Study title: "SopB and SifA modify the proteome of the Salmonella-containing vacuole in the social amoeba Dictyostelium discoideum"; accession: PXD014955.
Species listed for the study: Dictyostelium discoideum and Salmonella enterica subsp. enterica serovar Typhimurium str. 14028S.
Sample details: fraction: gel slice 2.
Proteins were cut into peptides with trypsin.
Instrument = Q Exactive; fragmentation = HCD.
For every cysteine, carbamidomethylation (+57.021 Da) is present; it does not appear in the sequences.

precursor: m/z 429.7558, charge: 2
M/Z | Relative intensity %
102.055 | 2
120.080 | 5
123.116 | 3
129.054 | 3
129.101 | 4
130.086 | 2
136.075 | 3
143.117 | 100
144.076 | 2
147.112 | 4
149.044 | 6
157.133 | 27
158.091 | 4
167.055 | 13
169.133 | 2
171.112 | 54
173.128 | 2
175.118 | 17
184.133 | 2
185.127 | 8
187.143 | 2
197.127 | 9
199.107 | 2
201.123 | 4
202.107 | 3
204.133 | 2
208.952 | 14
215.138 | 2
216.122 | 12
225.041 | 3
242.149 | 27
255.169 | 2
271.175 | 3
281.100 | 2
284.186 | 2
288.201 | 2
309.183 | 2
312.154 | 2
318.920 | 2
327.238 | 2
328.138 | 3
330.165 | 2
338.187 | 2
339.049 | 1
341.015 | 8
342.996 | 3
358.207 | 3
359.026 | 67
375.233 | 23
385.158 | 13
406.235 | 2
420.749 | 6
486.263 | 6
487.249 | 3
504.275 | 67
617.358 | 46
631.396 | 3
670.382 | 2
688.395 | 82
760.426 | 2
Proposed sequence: GLAIESLR
Conf.: 99%
Alternative assignments: none in contention
From protein: Myosin-I heavy chain (myoI, Q9U1M8) | Protein positions: 1212-1219 | Taxon: Dictyostelium discoideum | Residues the ladder does not order: G1-L2
Annotated peaks:
- 102.055: imm E
- 143.117: a2
- 157.133: int. LA-CO
- 158.091: y1-NH3
- 171.112: b2
- 173.128: int. SL-CO
- 175.118: y1
- 185.127: int. LA
- 201.123: int. SL
- 242.149: b3
- 271.175: y2-NH3
- 288.201: y2
- 309.183: y5++
- 312.154: int. IES-H2O
- 330.165: int. IES
- 358.207: y3-NH3
- 375.233: y3
- 420.749: prec-H2O++
- 486.263: y4-H2O
- 487.249: y4-NH3
- 504.275: y4
- 617.358: y5
- 670.382: y6-H2O
- 688.395: y6